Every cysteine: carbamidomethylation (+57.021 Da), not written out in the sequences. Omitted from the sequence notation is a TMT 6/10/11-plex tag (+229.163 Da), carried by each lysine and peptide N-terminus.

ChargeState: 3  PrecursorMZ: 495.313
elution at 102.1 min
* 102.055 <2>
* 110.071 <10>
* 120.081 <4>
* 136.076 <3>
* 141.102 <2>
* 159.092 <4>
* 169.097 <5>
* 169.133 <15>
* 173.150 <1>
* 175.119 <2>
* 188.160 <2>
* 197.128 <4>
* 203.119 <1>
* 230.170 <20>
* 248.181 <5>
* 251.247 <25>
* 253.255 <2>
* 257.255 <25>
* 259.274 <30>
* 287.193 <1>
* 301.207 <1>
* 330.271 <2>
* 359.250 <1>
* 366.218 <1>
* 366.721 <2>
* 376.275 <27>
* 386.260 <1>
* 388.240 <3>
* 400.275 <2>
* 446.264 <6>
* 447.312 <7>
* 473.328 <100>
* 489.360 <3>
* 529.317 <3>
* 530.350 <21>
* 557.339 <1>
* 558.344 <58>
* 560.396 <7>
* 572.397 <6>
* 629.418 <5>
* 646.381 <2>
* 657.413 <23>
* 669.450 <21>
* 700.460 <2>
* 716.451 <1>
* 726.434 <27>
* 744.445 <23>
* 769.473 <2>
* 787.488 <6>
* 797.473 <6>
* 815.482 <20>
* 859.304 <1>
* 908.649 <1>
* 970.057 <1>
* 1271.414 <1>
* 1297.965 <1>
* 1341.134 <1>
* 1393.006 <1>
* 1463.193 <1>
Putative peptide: GTGIVSAPVPK, 99%
Molecular formula: C62[13C]8H120N14[15N]2O18; Bonds covered: 9 of 10; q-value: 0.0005; Source protein: Small ribosomal subunit protein uS5 (MGAL_10B072750, A0A8B6HN22); Residues: 245-255; Residues whose order the peaks leave open: G3-I4
Peak annotations: 141.102 int(AP-CO) | 169.097 int(AP) | 169.133 int(PV-CO) | 197.128 int(PV) | 230.170 tag ion | 287.193 b1+ | 359.250 y1-NH3+ | 376.275 y1+ | 388.240 b2+ | 473.328 y2+ | 530.350 a4+ | 558.344 b4+ | 572.397 y3+ | 629.418 a5+ | 657.413 b5+ | 669.450 y4+ | 716.451 a6+ | 726.434 b6-H2O+ | 744.445 b6+ | 787.488 a7+ | 797.473 b7-H2O+ | 815.482 b7+

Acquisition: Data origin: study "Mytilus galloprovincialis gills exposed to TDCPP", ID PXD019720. The sample comes from Mytilus galloprovincialis. Sample conditions: run type: fraction series; material: gills; mixed conditions: control, solvent control (acetone) and TDCPP 10 µg/L at 7 and 28 days; extract: high pH reversed-phase peptide fraction; fraction: fraction 6. Peptides were produced with trypsin as the protease. The experiment used LTQ Orbitrap Elite as its mass spectrometer.